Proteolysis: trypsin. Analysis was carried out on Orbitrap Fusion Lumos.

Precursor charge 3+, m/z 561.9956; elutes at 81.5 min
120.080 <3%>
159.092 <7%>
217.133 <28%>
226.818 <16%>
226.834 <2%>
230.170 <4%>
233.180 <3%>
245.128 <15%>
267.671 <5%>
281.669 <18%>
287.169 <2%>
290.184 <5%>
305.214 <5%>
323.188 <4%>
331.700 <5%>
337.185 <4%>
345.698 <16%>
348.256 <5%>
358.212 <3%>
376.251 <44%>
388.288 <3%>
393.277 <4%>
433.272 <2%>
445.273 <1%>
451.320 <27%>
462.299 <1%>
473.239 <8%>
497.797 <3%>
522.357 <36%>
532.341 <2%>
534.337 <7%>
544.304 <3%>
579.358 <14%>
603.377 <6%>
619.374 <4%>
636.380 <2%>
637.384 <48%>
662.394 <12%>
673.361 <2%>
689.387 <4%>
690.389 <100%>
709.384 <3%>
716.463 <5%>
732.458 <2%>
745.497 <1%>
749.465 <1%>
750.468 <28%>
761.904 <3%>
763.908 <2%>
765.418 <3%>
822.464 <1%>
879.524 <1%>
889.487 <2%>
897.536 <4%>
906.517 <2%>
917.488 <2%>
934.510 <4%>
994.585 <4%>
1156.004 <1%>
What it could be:
* (tmtpro)-AWQPFLDAK(tmtpro): 99%
Mods: a TMTpro tag on the N-terminus and a TMTpro tag on K9 | Chemical formula: C68[13C]14H124N14[15N]4O19 | Calculated monoisotopic mass: 1682.9641 Da | Backbone bonds with an ion: 7 of 8 | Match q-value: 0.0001 | Observed mass: 1682.965 Da | Residues the ladder does not order: W2-Q3
Interpreted peaks: 120.080 = immonium F, 159.092 = immonium W, 217.133 = internal-PF-28, 245.128 = internal-PF, 305.214 = cleaved tag, 348.256 = a1, 358.212 = internal-PFL, 376.251 = b1, 451.320 = y1, 473.239 = internal-PFLD, 497.797 = y6^2, 522.357 = y2, 534.337 = a2, 619.374 = y3-18, 637.384 = y3, 662.394 = a3, 673.361 = b3-17, 690.389 = b3, 732.458 = y4-18, 750.468 = y4, 879.524 = y5-18, 897.536 = y5, 906.517 = a5, 917.488 = b5-17, 934.510 = b5, 994.585 = y6